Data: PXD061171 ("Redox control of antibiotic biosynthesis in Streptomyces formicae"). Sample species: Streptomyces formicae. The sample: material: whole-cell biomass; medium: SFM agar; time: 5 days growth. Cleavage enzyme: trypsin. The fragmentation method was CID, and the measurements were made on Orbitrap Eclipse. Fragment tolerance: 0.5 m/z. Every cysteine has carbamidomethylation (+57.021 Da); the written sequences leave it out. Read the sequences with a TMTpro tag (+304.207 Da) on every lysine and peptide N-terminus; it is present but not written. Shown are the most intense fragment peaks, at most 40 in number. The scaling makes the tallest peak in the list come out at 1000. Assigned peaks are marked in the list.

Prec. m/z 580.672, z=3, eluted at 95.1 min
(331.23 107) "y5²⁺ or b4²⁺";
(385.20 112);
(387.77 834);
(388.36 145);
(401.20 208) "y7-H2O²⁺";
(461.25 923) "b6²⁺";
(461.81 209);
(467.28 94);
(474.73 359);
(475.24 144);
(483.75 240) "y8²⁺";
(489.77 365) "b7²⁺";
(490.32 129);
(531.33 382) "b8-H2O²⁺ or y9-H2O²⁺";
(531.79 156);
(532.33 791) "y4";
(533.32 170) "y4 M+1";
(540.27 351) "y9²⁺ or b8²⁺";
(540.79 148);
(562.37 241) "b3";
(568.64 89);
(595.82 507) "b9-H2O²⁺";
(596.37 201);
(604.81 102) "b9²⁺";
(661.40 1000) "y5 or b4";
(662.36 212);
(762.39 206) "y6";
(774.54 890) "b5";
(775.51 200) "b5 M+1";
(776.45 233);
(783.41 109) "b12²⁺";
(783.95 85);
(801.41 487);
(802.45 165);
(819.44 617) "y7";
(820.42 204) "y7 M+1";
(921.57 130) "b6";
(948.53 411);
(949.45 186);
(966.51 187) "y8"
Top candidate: TGVVLFGTEPLFR
How sure: 0.99
Mods: only the fixed ones
Theoretical neutral mass: 1738.9942 Da
Matched intensity: 64%
Protein: Peptidase M14 domain-containing protein (KY5_2482, A0A291Q6T9)
Position in protein: 832-844
Residues whose order the peaks leave open: T1-V3, V4-L5, T8-E9, P10-F12